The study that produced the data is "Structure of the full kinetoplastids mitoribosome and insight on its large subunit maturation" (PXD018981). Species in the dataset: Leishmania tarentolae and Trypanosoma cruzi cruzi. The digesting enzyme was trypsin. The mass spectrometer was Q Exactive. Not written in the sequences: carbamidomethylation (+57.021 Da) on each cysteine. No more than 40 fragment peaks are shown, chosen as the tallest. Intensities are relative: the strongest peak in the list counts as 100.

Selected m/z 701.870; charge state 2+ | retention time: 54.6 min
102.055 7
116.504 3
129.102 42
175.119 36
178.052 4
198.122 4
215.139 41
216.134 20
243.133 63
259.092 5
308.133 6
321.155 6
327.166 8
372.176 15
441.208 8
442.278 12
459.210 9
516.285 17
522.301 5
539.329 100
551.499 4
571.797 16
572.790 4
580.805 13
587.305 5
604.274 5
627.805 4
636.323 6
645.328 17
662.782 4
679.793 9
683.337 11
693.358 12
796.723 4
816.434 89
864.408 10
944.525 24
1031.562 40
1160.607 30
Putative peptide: LEESKNYPGPIR - 99%
Mods: none
Share of listed intensity explained: 85%
Neutral mass: 1401.725 Da
Matched peaks: 175.119 = y(1), 442.278 = y(4), 539.329 = y(5), 816.434 = y(7), 944.525 = y(8), 1031.562 = y(9), 516.285 = y(9)++, 1160.607 = y(10), 580.805 = y(10)++, 645.328 = y(11)++, 243.133 = b(2), 372.176 = b(3), 459.210 = b(4), 587.305 = b(5), 864.408 = b(7), 522.301 = y(5)-NH3, 571.797 = y(10)-H2O++, 636.323 = y(11)-H2O++, 683.337 = b(6)-H2O, 215.139 = a(2), 693.358 = precursor-NH3++, 198.122 = int. SK-H2O, 216.134 = int. SK, 259.092 = int. EE, 102.055 = immonium E